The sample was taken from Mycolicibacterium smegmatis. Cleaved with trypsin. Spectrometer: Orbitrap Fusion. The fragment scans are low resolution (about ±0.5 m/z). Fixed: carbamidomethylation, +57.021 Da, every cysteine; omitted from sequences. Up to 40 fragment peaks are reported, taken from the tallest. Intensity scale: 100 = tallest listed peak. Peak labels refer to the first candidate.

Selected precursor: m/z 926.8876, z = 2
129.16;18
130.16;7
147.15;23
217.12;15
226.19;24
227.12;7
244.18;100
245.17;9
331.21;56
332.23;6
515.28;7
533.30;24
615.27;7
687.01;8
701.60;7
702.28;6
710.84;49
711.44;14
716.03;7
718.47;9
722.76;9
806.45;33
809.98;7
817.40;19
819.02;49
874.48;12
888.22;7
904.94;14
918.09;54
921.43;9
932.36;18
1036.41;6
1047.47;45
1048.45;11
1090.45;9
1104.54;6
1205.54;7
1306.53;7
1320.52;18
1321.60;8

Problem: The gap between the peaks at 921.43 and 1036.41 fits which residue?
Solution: A residue mass of 115.03, that of aspartate (D), matches the observed gap of 114.98.

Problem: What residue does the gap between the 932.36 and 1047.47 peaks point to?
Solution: The residue matching the gap of 115.11 is aspartate (D), residue mass 115.03.

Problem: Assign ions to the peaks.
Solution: [(147.15, "y1 +K"), (244.18, "y2 +P"), (331.21, "y3 +S"), (533.30, "y5 +SD"), (806.45, "y8 +GTD"), (921.43, "y9 +D"), (1036.41, "y10 +D"), (710.84, "y13 2+ +ERV"), (819.02, "y15 2+ +TD"), (217.12, "b2 +TD"), (718.47, "b6"), (817.40, "b7 +V"), (932.36, "b8 +D"), (1047.47, "b9 +D"), (1104.54, "b10 +G"), (1205.54, "b11 +T"), (1320.52, "b12 +D"), (129.16, "y1-H2O"), (226.19, "y2-H2O"), (515.28, "y5-H2O"), (809.98, "y15-H2O 2+"), (918.09, "precursor-H2O 2+"), (1048.45, "b9 13C"), (1321.60, "b12 13C")]

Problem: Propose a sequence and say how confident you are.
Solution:
1. TDTDERVDDGTDSDSPK | very high, 99%

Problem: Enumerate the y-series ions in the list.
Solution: y1, y2, y3, y5, y8, y9, y10, y13 and y15.

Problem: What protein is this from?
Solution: DUF3039 domain-containing protein (MSMEI_2686, I7G9C9), residues 11 to 27; the same sequence is also encoded elsewhere (other genes: 1).

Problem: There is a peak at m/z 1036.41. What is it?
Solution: m/z 1036.41: y10, the last 10 residues (DDGTDSDSPK), charge 1+.